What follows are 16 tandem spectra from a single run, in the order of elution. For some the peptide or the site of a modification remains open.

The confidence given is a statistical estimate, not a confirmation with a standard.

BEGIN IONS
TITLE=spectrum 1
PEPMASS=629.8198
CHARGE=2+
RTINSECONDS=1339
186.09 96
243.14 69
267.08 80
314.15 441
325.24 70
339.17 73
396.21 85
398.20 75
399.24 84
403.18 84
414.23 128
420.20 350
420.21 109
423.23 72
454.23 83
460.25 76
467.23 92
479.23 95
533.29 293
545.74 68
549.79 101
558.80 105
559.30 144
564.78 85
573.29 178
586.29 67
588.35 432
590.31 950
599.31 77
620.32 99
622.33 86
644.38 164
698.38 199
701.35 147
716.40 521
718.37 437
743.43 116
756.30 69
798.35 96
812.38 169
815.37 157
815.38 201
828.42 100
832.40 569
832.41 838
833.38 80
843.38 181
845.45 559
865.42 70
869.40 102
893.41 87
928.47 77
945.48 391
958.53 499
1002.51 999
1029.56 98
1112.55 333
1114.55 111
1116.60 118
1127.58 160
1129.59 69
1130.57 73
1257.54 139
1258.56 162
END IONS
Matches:
* GAQGLNQGLNMR 99%
Elemental formula: C50H87N19O17S | Precursor error: +0.2 ppm | Bonds covered: 8 of 11 | Protein: Ketol-acid reductoisomerase (NADP(+)) (ilvC, P58256)
Peak labels: 314.15 -> b4+, 403.18 -> y3-NH3+, 420.20 -> y3+, 533.29 -> y4+, 573.29 -> y5-NH3+, 590.31 -> y5+, 701.35 -> y6-NH3+, 718.37 -> y6+, 815.38 -> y7-NH3+, 832.41 -> y7+, 928.47 -> y8-NH3+, 945.48 -> y8+, 1002.51 -> y9+, 1130.57 -> y10+

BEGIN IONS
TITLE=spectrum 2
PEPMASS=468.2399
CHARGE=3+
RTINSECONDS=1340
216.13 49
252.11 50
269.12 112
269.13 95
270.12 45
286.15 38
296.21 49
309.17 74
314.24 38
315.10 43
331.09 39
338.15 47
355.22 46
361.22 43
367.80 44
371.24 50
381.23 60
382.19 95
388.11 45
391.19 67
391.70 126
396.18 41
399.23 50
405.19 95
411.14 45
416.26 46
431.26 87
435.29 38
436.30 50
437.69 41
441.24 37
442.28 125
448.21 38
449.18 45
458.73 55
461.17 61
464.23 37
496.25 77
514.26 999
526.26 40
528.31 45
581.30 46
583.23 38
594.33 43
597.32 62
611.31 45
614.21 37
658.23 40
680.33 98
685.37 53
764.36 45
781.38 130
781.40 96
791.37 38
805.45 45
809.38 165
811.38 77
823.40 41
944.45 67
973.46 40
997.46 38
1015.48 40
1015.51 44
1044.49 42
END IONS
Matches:
* ERLDPS[Dehydrated]EYANVK 55%
* ERLDPSE[Dehydrated]YANVK 35%
These differ only in where the modification sits.
Protein: Aspartate carbamoyltransferase catalytic subunit (pyrB, P0A788)
Peak labels (first sequence): 216.13 -> y4++, 269.12 -> b2-NH3+, 286.15 -> b2+, 371.24 -> a3+, 381.23 -> b3-H2O+, 396.18 -> b7-H2O++, 399.23 -> b3+, 405.19 -> b7++, 431.26 -> y4+, 496.25 -> b4-H2O+, 514.26 -> b4+, 594.33 -> y5+, 611.31 -> b5+, 680.33 -> b6+, 781.38 -> a7+, 791.37 -> b7-H2O+, 809.38 -> b7+

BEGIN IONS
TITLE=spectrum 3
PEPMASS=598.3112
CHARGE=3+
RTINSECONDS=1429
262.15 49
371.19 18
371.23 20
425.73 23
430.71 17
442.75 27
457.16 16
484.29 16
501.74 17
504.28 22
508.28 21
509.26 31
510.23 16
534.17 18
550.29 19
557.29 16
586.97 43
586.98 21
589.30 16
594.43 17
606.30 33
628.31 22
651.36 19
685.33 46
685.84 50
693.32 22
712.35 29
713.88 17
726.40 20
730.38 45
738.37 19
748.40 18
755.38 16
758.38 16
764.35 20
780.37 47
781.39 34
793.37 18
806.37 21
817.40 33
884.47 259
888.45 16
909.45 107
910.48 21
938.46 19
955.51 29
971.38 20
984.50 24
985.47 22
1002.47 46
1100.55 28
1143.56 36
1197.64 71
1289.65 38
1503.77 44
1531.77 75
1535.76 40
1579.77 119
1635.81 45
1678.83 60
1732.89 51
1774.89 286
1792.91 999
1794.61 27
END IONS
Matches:
* PVARPSWDHSRLESR 55%
Peak labels: 262.15 -> y2+, 504.28 -> y4+, 509.26 -> y12+++, 685.33 -> y11++, 685.84 -> y11++ iso1, 730.38 -> y6-NH3+, 884.47 -> y7+, 909.45 -> b8+, 1289.65 -> b11+, 1531.77 -> b13+, 1579.77 -> y13-NH3+, 1678.83 -> y14-NH3+, 1792.91 -> p+

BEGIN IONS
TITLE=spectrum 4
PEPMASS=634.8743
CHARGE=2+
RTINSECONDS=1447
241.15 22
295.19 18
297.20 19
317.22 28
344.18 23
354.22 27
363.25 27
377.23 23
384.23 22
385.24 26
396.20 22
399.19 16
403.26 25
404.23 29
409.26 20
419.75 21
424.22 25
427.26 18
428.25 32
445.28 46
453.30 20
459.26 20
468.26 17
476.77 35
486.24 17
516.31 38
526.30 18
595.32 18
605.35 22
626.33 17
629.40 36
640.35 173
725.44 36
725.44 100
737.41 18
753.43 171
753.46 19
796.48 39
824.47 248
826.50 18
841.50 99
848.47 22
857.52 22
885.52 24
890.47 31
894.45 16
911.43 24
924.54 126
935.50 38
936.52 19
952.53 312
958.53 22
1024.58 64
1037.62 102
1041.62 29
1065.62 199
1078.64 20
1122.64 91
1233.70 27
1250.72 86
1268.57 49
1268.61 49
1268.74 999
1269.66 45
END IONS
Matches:
* NLRQQLAQLGK 99%
Elemental formula: C54H97N19O16 | Precursor error: -1.6 ppm | Bonds covered: 8 of 10 | Protein: Ketol-acid reductoisomerase (NADP(+)) (ilvC, P58256)
Peak labels: 317.22 -> y3+, 384.23 -> b3+, 404.23 -> b7-NH3++, 428.25 -> y4-NH3+, 445.28 -> y4+, 468.26 -> b8-NH3++, 476.77 -> b8++, 516.31 -> y5+, 629.40 -> y6+, 640.35 -> b5+, 725.44 -> a6+, 753.43 -> b6+, 796.48 -> a7+, 824.47 -> b7+, 885.52 -> y8+, 924.54 -> a8+, 935.50 -> b8-NH3+, 952.53 -> b8+, 1024.58 -> y9-NH3+, 1037.62 -> a9+, 1041.62 -> y9+, 1065.62 -> b9+, 1122.64 -> b10+, 1268.74 -> p+

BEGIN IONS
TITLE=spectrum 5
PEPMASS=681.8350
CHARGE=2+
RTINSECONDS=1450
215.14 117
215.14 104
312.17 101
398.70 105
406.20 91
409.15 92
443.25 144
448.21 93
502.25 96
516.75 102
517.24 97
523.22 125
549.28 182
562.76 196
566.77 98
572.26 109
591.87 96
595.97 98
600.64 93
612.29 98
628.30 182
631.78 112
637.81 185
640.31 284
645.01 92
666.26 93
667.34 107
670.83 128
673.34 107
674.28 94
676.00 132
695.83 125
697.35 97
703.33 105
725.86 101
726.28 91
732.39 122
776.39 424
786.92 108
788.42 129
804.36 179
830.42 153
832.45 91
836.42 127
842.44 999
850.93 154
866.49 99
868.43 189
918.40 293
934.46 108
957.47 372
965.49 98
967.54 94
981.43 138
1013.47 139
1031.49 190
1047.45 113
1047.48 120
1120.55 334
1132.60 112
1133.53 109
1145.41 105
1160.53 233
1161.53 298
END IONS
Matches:
* LEYDPNRSANIA 65%
Peak labels: 215.14 -> a2+, 406.20 -> b3+, 572.26 -> b10-NH3++, 628.30 -> b11-H2O++, 640.31 -> int. PNRSAN, 842.44 -> y8+, 957.47 -> y9+, 1120.55 -> y10+, 1160.53 -> b10+, 1161.53 -> b10+ iso1

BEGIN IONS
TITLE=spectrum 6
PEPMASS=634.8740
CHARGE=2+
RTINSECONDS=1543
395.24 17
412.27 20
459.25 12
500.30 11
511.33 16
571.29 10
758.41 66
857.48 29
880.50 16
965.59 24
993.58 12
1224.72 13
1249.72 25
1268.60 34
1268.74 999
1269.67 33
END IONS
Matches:
* AALRVPGGASLTR 90%
Elemental formula: C54H97N19O16 | Precursor error: -2.1 ppm | Bonds covered: 4 of 12 | Protein: Aspartate--tRNA ligase (aspS, P21889)
Peak labels: 395.24 -> b4-NH3+, 412.27 -> b4+, 459.25 -> y4-NH3+, 511.33 -> b5+, 758.41 -> y8+, 857.48 -> y9+, 880.50 -> b10+, 965.59 -> a11+, 993.58 -> b11+, 1268.74 -> p+

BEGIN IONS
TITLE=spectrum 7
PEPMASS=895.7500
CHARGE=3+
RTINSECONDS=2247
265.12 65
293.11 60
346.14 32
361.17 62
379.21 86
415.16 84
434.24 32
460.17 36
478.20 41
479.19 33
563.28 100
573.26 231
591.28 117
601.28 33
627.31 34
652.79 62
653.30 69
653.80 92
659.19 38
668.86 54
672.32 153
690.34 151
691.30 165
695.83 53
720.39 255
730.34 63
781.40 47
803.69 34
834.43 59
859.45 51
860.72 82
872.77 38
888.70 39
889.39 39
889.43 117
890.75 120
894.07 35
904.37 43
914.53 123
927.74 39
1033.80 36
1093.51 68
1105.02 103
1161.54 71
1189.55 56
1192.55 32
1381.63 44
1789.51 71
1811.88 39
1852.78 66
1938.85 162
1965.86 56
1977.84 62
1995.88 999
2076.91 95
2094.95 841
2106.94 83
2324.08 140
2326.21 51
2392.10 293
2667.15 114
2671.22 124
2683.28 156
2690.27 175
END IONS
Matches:
* EYANLVGGERYEPDEENPMLGFR 90%
Elemental formula: C117H173N31O40S | Precursor error: +3.9 ppm | Bonds covered: 10 of 22 | Protein: Phosphoenolpyruvate synthase (ppsA, P23538)
Peak labels: 293.11 -> b2+, 346.14 -> b3-H2O+, 379.21 -> y3+, 478.20 -> b4+, 563.28 -> a5+, 573.26 -> b5-H2O+, 591.28 -> b5+, 652.79 -> y11++, 653.30 -> y11++ iso1, 653.80 -> y11++ iso2, 672.32 -> b6-H2O+, 690.34 -> b6+, 720.39 -> y6+, 730.34 -> b7-NH3+, 834.43 -> y7+, 1161.54 -> y20++, 1189.55 -> y10-H2O+, 1381.63 -> b12+, 1938.85 -> y16+, 1965.86 -> b17+, 1977.84 -> y17-H2O+, 1995.88 -> y17+, 2076.91 -> y18-H2O+, 2094.95 -> y18+

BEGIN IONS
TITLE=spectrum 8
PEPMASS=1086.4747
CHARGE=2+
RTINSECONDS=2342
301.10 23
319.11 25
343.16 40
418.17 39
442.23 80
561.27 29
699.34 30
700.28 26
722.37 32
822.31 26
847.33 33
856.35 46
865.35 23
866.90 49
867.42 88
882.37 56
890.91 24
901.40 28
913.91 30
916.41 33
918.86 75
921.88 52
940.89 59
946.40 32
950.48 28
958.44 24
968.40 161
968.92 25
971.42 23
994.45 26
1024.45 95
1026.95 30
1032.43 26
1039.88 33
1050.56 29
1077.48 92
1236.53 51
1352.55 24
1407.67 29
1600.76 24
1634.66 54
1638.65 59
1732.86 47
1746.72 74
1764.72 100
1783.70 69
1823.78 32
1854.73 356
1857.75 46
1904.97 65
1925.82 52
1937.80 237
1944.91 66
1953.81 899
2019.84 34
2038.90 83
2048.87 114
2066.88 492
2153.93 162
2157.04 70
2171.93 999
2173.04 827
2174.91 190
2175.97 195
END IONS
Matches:
* EIGYVHSDMGFDANSC[Carbamidomethyl]AVLS 75%
Peak labels: 301.10 -> int. SC[Carbamidomethyl]A-H2O, 319.11 -> int. SC[Carbamidomethyl]A, 418.17 -> int. SC[Carbamidomethyl]AV, 699.34 -> b6+, 901.40 -> b8+, 918.86 -> b17-H2O++, 968.40 -> b18-H2O++, 1236.53 -> b11+, 1783.70 -> b16+, 1854.73 -> b17+, 1953.81 -> b18+, 2048.87 -> b19-H2O+, 2066.88 -> b19+, 2171.93 -> p+

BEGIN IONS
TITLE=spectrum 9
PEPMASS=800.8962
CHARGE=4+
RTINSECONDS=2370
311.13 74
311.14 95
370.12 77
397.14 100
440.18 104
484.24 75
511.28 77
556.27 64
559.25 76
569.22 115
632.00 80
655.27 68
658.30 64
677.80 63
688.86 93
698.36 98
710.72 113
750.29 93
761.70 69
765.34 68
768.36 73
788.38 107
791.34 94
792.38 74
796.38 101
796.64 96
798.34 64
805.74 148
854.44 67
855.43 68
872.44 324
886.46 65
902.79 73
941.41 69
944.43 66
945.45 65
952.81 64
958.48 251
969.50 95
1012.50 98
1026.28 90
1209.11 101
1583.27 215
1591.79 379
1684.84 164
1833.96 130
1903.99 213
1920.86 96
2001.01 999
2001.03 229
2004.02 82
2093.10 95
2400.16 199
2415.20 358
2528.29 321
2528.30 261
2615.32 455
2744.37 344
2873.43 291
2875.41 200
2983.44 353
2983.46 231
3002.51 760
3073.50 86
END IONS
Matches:
* QAQEESLGDNKPADDLLNLEGVDRDLAFK 90%
Elemental formula: C136H218N38O51 | Precursor error: -2.4 ppm | Bonds covered: 8 of 28 | Protein: Transcription termination/antitermination protein NusA (nusA, P0AFF8)
Peak labels: 311.13 -> b3-NH3+, 440.18 -> b4-NH3+, 569.22 -> b5-NH3+, 655.27 -> b6-H2O+, 688.86 -> y12++, 768.36 -> b7-H2O+, 791.34 -> b15-NH3++, 796.38 -> p-H2O++++, 796.64 -> p-NH3++++, 805.74 -> y22+++, 872.44 -> y24+++, 958.48 -> y26+++, 1903.99 -> y17+, 1920.86 -> b18-H2O+, 2001.03 -> y18+, 2415.20 -> y22+, 2528.30 -> y23+, 2615.32 -> y24+, 2744.37 -> y25+, 2873.43 -> y26+, 2983.46 -> y27-H2O+

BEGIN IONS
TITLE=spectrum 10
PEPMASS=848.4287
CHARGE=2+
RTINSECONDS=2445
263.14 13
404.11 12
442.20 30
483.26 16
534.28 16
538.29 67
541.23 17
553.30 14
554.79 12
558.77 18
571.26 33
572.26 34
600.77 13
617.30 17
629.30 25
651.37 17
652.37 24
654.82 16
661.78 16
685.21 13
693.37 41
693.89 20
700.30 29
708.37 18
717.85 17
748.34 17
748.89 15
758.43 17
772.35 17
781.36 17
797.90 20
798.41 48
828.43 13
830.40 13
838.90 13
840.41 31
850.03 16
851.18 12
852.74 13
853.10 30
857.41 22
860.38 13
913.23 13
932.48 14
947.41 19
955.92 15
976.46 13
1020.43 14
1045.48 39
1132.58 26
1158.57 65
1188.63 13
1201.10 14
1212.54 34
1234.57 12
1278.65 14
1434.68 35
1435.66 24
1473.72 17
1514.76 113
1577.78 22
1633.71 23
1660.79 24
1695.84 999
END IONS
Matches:
* TPGGEVEFEVIKVEY 70%
Peak labels: 442.20 -> b5+, 538.29 -> y4+, 651.37 -> y5+, 693.37 -> b13++, 748.89 -> b14-H2O++, 797.90 -> y14++, 1045.48 -> b10+, 1158.57 -> b11+, 1514.76 -> b14+, 1577.78 -> y14-NH3+, 1695.84 -> p+

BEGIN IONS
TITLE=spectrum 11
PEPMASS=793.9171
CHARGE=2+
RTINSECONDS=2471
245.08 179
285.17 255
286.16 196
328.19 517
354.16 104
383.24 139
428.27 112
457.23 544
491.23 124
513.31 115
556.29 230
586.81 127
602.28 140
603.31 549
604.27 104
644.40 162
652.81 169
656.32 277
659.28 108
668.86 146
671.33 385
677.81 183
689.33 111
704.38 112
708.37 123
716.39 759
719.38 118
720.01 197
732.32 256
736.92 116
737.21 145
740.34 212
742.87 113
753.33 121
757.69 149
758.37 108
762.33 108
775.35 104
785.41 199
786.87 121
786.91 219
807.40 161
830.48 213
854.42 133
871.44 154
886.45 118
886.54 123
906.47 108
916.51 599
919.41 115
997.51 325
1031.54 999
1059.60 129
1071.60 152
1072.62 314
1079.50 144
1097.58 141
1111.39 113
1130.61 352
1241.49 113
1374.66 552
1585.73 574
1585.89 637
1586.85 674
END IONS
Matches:
* LVDEVDSILIDEAR 99%
Elemental formula: C68H115N17O26 | Precursor error: -0.2 ppm | Bonds covered: 8 of 13 | Protein: Protein translocase subunit SecA (secA, Q8X996)
Peak labels: 245.08 -> int. DE, 328.19 -> b3+, 457.23 -> b4+, 556.29 -> b5+, 603.31 -> y5+, 671.33 -> b6+, 716.39 -> y6+, 740.34 -> b7-H2O+, 758.37 -> b7+, 785.41 -> p-NH3++, 871.44 -> b8+, 916.51 -> y8+, 1031.54 -> y9+, 1130.61 -> y10+, 1374.66 -> y12+

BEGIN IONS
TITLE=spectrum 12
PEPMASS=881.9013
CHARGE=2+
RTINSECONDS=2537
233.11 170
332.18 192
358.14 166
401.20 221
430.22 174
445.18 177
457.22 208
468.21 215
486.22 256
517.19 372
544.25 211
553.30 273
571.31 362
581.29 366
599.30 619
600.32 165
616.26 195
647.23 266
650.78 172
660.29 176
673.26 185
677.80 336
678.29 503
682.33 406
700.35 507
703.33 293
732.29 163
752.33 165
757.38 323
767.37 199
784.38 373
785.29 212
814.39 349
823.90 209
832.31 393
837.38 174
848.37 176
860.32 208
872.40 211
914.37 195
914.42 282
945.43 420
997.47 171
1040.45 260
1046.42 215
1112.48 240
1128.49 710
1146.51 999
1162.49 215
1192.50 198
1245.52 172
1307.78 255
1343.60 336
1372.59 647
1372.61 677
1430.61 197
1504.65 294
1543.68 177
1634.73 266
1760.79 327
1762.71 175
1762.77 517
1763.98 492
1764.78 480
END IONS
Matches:
* ATIDGLENMNSPEMVAA 90%
Elemental formula: C72H119N19O28S2 | Precursor error: -1.9 ppm | Bonds covered: 7 of 16 | Protein: Small ribosomal subunit protein uS5 (rpsE, P0A7W3)
Peak labels: 401.20 -> b4+, 445.18 -> int. SPEM, 553.30 -> b6-H2O+, 571.31 -> b6+, 682.33 -> b7-H2O+, 700.35 -> b7+, 814.39 -> b8+, 945.43 -> b9+, 1046.42 -> y10-NH3+, 1128.49 -> b11-H2O+, 1146.51 -> b11+, 1192.50 -> y11+, 1372.61 -> b13+

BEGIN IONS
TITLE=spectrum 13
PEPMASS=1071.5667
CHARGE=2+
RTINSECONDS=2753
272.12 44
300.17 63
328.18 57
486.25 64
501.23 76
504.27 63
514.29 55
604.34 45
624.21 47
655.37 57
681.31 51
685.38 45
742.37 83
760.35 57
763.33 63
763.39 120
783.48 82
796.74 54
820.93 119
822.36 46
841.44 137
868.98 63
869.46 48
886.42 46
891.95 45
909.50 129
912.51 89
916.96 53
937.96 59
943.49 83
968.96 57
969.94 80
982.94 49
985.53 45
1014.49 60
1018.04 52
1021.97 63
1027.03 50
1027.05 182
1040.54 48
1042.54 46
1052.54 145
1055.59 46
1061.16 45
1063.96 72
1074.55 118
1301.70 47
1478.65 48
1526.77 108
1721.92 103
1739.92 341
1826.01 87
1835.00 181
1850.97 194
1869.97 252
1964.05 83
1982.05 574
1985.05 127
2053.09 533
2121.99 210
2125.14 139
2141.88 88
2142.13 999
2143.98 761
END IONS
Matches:
* WLVVDEVTQPTKEITLEAA 85%
Elemental formula: C97H156N22O32 | Precursor error: -3.2 ppm | Bonds covered: 8 of 18 | Protein: Transcription termination/antitermination protein NusA (nusA, P0AFF8)
Peak labels: 272.12 -> y3-H2O+, 300.17 -> b2+, 486.25 -> y5-H2O+, 504.27 -> y5+, 742.37 -> b6+, 763.39 -> b13++, 841.44 -> b7+, 1018.04 -> b18-H2O++, 1027.05 -> b18++, 1052.54 -> b9-H2O+, 1301.70 -> y12+, 1721.92 -> b15-H2O+, 1739.92 -> b15+, 1835.00 -> b16-H2O+, 1964.05 -> b17-H2O+, 1982.05 -> b17+, 2053.09 -> b18+, 2142.13 -> p+

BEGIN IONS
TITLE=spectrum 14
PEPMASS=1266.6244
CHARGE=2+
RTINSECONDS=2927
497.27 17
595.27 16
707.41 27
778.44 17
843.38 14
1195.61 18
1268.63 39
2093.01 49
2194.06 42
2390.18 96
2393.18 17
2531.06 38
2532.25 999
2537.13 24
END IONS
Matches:
* AAPVTGPLADDPIQETITFDDFAK 90%
Elemental formula: C114H174N26O39 | Precursor error: -3.5 ppm | Bonds covered: 8 of 23 | Protein: Methionine--tRNA ligase (metG, Q8X7E7)
Peak labels: 497.27 -> b6+, 595.27 -> y5+, 707.41 -> b8+, 778.44 -> b9+, 843.38 -> y7+, 1195.61 -> y22++, 2093.01 -> y19+, 2194.06 -> y20+, 2390.18 -> y22+, 2532.25 -> p+

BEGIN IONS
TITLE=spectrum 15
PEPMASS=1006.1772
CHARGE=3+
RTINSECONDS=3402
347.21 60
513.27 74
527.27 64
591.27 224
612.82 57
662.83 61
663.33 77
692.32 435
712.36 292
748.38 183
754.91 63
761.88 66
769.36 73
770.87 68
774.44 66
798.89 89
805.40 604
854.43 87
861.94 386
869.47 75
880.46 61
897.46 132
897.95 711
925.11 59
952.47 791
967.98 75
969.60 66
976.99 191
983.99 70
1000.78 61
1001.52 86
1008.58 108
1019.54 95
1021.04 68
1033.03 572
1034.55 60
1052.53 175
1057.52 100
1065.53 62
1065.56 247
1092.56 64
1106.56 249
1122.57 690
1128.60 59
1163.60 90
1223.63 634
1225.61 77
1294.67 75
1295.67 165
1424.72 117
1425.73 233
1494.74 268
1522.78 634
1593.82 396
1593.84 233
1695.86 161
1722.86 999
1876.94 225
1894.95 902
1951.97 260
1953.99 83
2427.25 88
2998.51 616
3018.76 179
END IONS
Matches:
* PANLKWDEVGVDVVAEATGLFLTDETAR 99%
Elemental formula: C134H210N34O45 | Precursor error: -3.0 ppm | Bonds covered: 14 of 27 | Protein: Glyceraldehyde-3-phosphate dehydrogenase A (gapA, P0A9B4)
Peak labels: 527.27 -> b9++, 591.27 -> y5+, 662.83 -> b12++, 663.33 -> b12++ iso1, 692.32 -> y6+, 712.36 -> b13++, 805.40 -> y7+, 861.94 -> b16++, 897.46 -> b17++, 952.47 -> y8+, 967.98 -> b19-NH3++, 1033.03 -> b20++, 1065.56 -> y9+, 1106.56 -> b21++, 1122.57 -> y10+, 1223.63 -> y11+, 1294.67 -> y12+, 1424.72 -> y26++, 1494.74 -> y14+, 1522.78 -> b14+, 1593.82 -> b15+, 1722.86 -> b16+, 1876.94 -> b18-H2O+, 1894.95 -> b18+, 1951.97 -> b19+

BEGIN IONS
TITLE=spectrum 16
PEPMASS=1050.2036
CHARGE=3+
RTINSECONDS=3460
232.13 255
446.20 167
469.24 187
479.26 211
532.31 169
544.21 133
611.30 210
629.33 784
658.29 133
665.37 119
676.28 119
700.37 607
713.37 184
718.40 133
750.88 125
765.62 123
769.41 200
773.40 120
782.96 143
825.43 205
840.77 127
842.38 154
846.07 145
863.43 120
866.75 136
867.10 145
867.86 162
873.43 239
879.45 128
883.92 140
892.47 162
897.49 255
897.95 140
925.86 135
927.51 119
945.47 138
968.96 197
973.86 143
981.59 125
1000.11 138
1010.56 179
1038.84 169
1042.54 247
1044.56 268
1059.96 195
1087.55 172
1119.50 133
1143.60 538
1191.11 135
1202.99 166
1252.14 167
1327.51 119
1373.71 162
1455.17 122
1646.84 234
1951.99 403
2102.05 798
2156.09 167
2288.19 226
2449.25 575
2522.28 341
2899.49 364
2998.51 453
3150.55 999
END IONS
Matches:
* DLIKIENTFLSEDQVDQLALYAPQATVN 90%
Elemental formula: C140H222N34O48 | Precursor error: -2.7 ppm | Bonds covered: 8 of 27 | Protein: Aspartate carbamoyltransferase regulatory chain (pyrI, P0A7F5)
Peak labels: 232.13 -> y2+, 611.30 -> y6-H2O+, 629.33 -> y6+, 700.37 -> y7+, 750.88 -> b13-H2O++, 863.43 -> y8+, 873.43 -> b15++, 927.51 -> b8+, 1042.54 -> b18-H2O++, 1143.60 -> b20++, 1252.14 -> b22-NH3++, 1646.84 -> b14+, 2102.05 -> b18+, 2156.09 -> b19-NH3+, 2449.25 -> b21+, 2899.49 -> b26-H2O+, 2998.51 -> b27-H2O+

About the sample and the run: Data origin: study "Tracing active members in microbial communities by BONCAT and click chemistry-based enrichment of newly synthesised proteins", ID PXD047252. The study's record names Saccharomyces cerevisiae and Escherichia coli str. K-12 substr. W3110. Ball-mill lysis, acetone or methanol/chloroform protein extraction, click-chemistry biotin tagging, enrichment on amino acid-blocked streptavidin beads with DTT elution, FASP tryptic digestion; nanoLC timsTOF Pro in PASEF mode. The sample: extract: newly synthesised protein eluate (amino acid-blocked streptavidin beads). The enzyme used for digestion was trypsin. MS instrument: Bruker Daltonics timsTOF series.